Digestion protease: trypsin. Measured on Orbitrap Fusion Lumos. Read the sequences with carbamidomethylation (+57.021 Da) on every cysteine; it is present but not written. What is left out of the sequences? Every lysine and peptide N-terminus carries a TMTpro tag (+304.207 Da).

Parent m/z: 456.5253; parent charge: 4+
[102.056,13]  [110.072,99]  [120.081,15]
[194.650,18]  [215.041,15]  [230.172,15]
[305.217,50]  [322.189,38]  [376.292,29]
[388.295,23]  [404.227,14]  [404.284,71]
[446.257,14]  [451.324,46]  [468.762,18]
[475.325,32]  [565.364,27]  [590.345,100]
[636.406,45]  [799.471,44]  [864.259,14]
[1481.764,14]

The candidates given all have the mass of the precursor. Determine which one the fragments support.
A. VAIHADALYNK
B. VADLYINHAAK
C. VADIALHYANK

The answer is VADIALHYANK, option C.

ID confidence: 0.99
Identified fragments:
y1	451.324
y2	565.364
y3	636.406
y4	799.471
y5++	468.762
b1	404.284
b2	475.325
b3	590.345
a1	376.292
int. ALH	322.189
immonium H	110.072
tag ion	305.217